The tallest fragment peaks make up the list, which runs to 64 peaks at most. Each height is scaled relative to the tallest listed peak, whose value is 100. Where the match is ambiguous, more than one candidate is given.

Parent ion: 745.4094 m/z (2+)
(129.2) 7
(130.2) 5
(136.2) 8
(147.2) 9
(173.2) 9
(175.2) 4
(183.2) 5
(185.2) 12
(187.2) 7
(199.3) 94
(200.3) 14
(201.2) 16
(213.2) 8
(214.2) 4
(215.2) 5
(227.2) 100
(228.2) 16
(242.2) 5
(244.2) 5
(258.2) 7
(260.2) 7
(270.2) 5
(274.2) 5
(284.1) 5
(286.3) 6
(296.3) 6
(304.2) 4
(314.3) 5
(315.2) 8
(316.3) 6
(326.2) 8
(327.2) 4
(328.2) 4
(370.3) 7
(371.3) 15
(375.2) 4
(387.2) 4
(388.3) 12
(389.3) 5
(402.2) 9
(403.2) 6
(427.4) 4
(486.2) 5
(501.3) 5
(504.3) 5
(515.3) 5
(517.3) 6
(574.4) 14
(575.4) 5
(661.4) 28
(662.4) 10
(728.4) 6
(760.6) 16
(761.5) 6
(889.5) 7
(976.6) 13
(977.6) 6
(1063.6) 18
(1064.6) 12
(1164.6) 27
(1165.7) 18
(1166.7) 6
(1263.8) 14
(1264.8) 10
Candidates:
* ILVTSSEVSGEQIK - confident
Monoisotopic mass: 1488.8035 Da
Mass error: +0.5 ppm
Explained intensity: 66%
Cleavages seen: 12 of 13
Protein: Nucleolar protein 58 (413935, A0A7M7GVE0)
Residues: 523-536
Measured neutral mass: 1488.804 Da
Order not fixed by the main ion series: none
Fragment assignments: y1-H2O+ at 129.2; y1+ at 147.2; a2+ at 199.3; b2+ at 227.2; y2-H2O+ at 242.2; y2+ at 260.2; b3+ at 326.2; y3-H2O+ at 370.3; y3-NH3+ at 371.3; y3+ at 388.3; b4+ at 427.4; y4+ at 517.3; y5+ at 574.4; y5+ M+1 at 575.4; y6+ at 661.4; y6+ M+1 at 662.4; y7+ at 760.6; y7+ M+1 at 761.5; y8+ at 889.5; y9+ at 976.6; y9+ M+1 at 977.6; y10+ at 1063.6; y10+ M+1 at 1064.6; y11+ at 1164.6; y11+ M+1 at 1165.7; y12+ at 1263.8; y12+ M+1 at 1264.8

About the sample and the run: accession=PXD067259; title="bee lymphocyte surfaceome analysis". The sample analysed here came from Apis mellifera. Sample details: material: hemocytes; extract: cell-surface tryptic shaving peptides. Digestion enzyme: trypsin. Fragmentation: HCD; instrument: Orbitrap Exploris 240. Fragment tolerance: 0.5 m/z.